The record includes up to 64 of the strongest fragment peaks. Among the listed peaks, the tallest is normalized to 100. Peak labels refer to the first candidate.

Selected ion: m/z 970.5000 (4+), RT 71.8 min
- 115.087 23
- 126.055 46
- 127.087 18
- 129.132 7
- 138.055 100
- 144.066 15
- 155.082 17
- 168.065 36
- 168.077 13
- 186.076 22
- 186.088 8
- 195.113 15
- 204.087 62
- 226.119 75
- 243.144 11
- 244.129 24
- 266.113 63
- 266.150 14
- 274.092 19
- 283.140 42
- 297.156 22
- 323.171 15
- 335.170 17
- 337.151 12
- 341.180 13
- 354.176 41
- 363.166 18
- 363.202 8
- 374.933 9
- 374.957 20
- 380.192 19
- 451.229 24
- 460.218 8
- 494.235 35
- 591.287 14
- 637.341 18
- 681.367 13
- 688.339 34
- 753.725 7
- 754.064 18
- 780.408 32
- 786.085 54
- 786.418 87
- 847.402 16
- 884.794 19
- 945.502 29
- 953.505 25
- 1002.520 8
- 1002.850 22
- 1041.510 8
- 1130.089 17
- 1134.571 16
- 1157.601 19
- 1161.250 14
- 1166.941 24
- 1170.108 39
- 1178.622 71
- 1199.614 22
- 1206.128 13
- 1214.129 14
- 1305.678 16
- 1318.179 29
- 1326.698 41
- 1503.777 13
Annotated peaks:
244.129 → y2
341.180 → y3
681.367 → y6
637.341 → y12++
953.505 → y18++
1130.089 → y22++
753.725 → y22+++
1178.622 → y23++
786.085 → y23+++
1214.129 → y24++
1326.698 → y26++
884.794 → y26+++
1002.520 → y29+++
1134.571 → y34+++
1166.941 → y35+++
186.088 → b2
283.140 → b3
380.192 → b4
226.119 → y2-H2O
323.171 → y3-H2O
1170.108 → y23-NH3++
1318.179 → y26-NH3++
168.077 → b2-H2O
266.113 → b3-NH3
363.166 → b4-NH3
460.218 → b5-NH3
266.150 → PPA internal
297.156 → PQA internal
354.176 → PQQ internal
363.202 → PPPA internal
451.229 → PQQP internal
494.235 → PPAGGN internal
754.064 → y22+++ 13C
786.418 → y23+++ 13C
1002.850 → y29+++ 13C
Candidate: QGPPPPAGGNPQQPQAPPAGQPQGPPRPPQGGRPSRPPQ selected as M+1, 0.80

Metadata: Species: Homo sapiens. Sample details: material: induced sputum supernatant. Method used for fragmentation: HCD.